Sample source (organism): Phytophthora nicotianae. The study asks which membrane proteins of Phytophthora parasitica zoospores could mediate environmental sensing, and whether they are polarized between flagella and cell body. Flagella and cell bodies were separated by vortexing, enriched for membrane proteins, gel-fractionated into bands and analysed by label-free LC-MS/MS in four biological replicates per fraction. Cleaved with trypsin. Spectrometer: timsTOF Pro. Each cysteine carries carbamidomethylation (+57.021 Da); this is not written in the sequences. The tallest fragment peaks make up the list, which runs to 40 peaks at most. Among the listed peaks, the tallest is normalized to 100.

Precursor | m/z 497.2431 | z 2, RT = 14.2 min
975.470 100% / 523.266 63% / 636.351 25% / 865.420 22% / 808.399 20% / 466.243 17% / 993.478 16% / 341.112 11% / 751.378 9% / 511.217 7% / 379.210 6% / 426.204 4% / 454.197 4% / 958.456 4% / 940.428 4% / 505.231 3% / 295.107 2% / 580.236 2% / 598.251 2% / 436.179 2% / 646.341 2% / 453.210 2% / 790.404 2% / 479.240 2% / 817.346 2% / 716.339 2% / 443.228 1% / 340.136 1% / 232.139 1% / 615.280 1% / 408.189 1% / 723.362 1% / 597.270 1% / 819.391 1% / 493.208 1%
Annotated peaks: y2 (232.139), y3 (379.210), y4 (466.243), y5 (523.266), y6 (636.351), y7 (751.378), y8 (808.399), y9 (865.420), b7 (615.280), b4-NH3 (341.112), b5-H2O (453.210), b5-NH3 (454.197), b6-NH3 (511.217), b7-H2O (597.270), b7-NH3 (598.251), precursor (993.478)
Best candidate: QGGDLGSFGR
Assignment confidence: 99%
Modified residues: none | Formula: C41H64N14O15 | Precursor error: +4.1 ppm | Matched intensity: 60% | Bonds covered: 8 of 9 | Measured neutral mass: 992.472 Da | Stretches of unproven order: G9-R10